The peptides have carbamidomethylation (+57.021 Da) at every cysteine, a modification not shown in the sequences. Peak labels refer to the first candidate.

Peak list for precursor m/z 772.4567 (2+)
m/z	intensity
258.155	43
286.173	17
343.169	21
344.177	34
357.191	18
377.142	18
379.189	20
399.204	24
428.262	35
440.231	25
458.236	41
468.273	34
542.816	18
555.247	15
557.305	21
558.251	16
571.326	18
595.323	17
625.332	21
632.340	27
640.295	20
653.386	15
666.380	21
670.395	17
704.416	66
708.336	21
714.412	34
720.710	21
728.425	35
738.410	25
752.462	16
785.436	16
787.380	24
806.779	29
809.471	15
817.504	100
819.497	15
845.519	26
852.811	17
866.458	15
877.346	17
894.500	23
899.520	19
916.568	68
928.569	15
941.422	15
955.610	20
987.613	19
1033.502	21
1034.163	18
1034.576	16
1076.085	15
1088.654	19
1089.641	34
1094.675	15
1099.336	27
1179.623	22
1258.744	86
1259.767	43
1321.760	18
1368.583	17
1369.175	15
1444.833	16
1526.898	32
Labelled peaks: 704.416 y6; 817.504 y7 +I; 916.568 y8 +V; 987.613 y9 +A; 1088.654 y10 +T; 1258.744 y12 +GL; 1444.833 y13 +W; 557.305 b5; 714.412 y13-17^2; 258.155 a2; 286.173 internal LTA; 357.191 internal WGL; 458.236 internal WGLT
Leading candidate: VWGLTAVITELTLK 0.99
Formula: C73H122N16O20; Theoretical neutral mass: 1542.9021 Da; Intensity explained: 33%; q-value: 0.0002; Organism: Mus musculus; Stretches of unproven order: G3-L4, T9-K14

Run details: This sample is of Mus musculus origin. The sample: material: sperm from caudal epididymis; time: 8 weeks old; multiplexed genotypes: Tmem232 knockout and wild type. Proteins were cut into peptides with trypsin. MS used: timsTOF Pro. Fragments with a clear isotope pattern were recalculated as singly charged ions.